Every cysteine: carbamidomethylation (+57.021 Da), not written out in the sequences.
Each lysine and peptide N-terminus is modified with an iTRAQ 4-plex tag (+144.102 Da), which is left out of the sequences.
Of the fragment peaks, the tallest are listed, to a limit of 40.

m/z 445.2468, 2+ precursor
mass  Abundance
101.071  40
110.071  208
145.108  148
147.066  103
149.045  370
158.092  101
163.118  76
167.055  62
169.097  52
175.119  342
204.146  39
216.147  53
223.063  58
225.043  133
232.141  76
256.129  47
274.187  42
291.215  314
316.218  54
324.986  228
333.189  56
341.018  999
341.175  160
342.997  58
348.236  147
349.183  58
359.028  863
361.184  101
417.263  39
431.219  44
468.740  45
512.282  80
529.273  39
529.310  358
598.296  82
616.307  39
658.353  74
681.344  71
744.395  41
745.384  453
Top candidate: SEPASVR - 98%
Modified residues: only the fixed ones | Elemental formula: C34[13C]3H64N11[15N]O13 | Theoretical neutral mass: 888.4787 Da | Precursor mass error: +0.4 ppm | From protein: Armadillo repeat-containing protein 3 (Armc3, A2AU72) | Species: Mus musculus | Precursor neutral mass: 888.479 Da | Order not fixed by the main ion series: P3-A4
Assigned peaks: 529.310 y(5), 175.119 y(1), 145.108 intact tag, 361.184 b(2), 158.092 y(1)-NH3, 598.296 b(5)-H2O, 512.282 y(5)-NH3, 232.141 b(1), 658.353 y(6), 333.189 a(2), 256.129 PAS internal, 274.187 y(2), 529.273 b(4), 616.307 b(5), 204.146 a(1)

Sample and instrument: The specimen is from Mus musculus. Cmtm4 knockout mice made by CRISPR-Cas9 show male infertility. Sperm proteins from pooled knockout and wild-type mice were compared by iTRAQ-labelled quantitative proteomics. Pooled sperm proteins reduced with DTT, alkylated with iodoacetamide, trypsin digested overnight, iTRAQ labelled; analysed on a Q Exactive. Sample conditions: material: sperm; itraq mix: Cmtm4 knockout and wild type. Digested with trypsin. These spectra were measured on Q Exactive.